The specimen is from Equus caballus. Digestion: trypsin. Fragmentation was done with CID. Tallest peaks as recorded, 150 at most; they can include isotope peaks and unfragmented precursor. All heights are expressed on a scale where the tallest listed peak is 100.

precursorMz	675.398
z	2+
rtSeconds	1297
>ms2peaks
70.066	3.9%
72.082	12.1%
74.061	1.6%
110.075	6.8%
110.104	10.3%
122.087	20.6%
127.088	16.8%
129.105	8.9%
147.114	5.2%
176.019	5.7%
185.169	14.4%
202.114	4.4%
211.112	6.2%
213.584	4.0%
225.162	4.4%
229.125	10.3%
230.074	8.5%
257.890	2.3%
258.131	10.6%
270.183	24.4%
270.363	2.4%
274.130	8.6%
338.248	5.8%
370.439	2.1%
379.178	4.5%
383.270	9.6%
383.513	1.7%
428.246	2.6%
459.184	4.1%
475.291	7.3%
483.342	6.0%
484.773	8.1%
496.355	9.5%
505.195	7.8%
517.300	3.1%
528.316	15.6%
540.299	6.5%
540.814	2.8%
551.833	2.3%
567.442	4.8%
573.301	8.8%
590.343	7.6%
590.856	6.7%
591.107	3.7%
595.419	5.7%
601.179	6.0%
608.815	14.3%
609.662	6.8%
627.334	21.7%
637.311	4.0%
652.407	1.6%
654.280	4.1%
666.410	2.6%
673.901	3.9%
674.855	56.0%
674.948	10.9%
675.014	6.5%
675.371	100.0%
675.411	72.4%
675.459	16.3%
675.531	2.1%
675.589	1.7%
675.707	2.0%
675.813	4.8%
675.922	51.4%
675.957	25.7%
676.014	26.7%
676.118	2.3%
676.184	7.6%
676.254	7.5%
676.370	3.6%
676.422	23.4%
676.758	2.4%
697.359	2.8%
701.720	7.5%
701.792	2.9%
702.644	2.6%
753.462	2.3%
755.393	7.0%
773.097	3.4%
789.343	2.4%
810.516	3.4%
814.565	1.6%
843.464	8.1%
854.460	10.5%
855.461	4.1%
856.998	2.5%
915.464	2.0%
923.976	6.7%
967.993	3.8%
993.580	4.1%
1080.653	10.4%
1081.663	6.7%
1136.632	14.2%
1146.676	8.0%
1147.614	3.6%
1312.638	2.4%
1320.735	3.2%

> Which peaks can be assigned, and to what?
ion	m/z
b3	270.18
y5	627.33
Imm-V	72.08
y7	854.46
b4	383.27
b5	496.36
y10 2+	590.34
y6	755.39
Imm-H	110.08
y4	540.30
b6	595.42
y7 13C	855.46
b8	810.52
y9 2+	540.81
precursor-H2O 2+	666.41

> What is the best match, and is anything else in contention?
GLVLLVQSHLDR (confidence 0.99)